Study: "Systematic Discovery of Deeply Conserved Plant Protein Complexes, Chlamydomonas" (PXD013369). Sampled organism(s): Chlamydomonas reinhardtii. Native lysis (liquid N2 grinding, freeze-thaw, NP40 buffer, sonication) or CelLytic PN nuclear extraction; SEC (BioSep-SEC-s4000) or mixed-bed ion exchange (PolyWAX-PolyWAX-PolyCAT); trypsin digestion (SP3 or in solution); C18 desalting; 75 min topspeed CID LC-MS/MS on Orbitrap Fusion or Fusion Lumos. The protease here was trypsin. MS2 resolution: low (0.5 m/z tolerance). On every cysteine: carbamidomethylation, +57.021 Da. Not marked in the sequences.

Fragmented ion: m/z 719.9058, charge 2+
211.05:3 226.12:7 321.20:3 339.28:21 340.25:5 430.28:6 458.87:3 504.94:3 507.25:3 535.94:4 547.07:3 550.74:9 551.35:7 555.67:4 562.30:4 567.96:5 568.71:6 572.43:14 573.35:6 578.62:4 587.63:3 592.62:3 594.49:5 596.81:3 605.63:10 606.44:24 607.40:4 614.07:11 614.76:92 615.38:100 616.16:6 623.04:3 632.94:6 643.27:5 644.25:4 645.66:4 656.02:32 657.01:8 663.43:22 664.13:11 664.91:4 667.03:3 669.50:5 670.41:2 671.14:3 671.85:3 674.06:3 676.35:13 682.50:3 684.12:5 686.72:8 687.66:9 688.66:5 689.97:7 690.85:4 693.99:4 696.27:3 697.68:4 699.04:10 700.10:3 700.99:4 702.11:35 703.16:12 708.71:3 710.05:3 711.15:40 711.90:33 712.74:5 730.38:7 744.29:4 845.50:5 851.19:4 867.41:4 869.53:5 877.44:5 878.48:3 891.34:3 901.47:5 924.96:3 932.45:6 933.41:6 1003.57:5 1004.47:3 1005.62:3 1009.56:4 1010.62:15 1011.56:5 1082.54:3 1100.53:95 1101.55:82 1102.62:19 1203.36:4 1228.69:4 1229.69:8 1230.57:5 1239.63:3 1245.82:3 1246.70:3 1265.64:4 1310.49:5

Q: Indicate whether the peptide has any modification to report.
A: Negative.

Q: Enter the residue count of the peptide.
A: Length: 14 residues.

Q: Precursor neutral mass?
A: Subtract 1.00728 from the m/z and multiply the result by 2: 1437.797 Da.

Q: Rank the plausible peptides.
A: LPKPASTGQEAALR
Estimated confidence: 99%

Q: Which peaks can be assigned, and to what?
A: 430.28 (y4), 687.66 (y6), 845.50 (y8), 932.45 (y9), 1003.57 (y10), 1100.53 (y11), 550.74 (y11(2+)), 1228.69 (y12), 614.76 (y12(2+)), 663.43 (y13(2+)), 211.05 (b2), 339.28 (b3), 507.25 (b5), 594.49 (b6), 1009.56 (b10), 1082.54 (y11-18), 321.20 (b3-18), 1246.70 (b13-18), 711.15 (parent-18(2+)), 688.66 (y6 iso1), 1004.47 (y10 iso1), 1101.55 (y11 iso1)

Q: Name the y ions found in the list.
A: y4, y6, y8, y9, y10, y11, y12 and y13.